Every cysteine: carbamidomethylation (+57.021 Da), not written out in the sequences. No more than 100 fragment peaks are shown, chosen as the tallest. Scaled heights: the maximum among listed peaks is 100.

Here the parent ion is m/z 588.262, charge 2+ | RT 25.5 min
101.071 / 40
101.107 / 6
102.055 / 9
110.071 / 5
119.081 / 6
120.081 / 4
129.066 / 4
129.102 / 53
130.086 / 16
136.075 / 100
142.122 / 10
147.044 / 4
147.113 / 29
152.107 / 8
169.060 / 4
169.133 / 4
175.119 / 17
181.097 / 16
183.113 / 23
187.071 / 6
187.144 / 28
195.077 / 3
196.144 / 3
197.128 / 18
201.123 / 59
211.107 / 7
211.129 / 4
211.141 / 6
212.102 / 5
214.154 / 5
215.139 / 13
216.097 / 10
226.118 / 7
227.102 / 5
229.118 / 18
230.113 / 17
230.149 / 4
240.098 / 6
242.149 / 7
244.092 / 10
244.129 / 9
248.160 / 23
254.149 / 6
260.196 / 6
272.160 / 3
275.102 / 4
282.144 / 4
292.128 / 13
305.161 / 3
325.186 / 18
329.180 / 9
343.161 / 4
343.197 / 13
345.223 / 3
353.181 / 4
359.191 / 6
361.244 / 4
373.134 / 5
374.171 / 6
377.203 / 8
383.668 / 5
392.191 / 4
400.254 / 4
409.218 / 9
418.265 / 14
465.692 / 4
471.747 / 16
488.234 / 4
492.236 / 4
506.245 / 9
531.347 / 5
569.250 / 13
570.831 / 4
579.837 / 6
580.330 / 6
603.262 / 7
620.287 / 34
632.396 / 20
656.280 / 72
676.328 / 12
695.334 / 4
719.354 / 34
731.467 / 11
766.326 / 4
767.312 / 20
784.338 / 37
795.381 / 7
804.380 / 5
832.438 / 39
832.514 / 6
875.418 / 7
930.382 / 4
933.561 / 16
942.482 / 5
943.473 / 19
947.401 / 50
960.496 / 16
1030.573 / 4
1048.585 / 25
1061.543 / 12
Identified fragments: 175.119 = y(1), 409.218 = y(3), 569.250 = y(4), 656.280 = y(5), 784.338 = y(6), 947.401 = y(7), 229.118 = b(2), 305.161 = y(2)-NH3, 392.191 = y(3)-NH3, 766.326 = y(6)-H2O, 383.668 = y(6)-H2O^2, 930.382 = y(7)-NH3, 465.692 = y(7)-NH3^2, 211.107 = b(2)-H2O, 374.171 = b(3)-H2O, 102.055 = a(1), 201.123 = a(2), 101.071 = immonium Q, 120.081 = immonium F, 136.075 = immonium Y
Shortlist:
1. EVYQSCSFR - confident
Elemental formula: C50H74N14O17S; Intensity explained: 35%; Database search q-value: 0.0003
Apparently also in the isolation window: KDTTVTIGTLK [z=2] - 147.113 = y(1), 244.129 = b(2), 260.196 = y(2), 361.244 = y(3), 418.265 = y(4), 531.347 = y(5), 632.396 = y(6), 731.467 = y(7), 832.514 = y(8), 933.561 = y(9), 1030.573 = b(10), 1048.585 = y(10)

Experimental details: Organism(s): Actinia fragacea. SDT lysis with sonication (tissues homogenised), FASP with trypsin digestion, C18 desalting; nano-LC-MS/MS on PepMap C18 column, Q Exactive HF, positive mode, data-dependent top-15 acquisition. Sample conditions: material: nematocysts; extract: SDT buffer protein extract, trypsin digest. The proteins underwent trypsin digestion. The instrument was Q Exactive HF.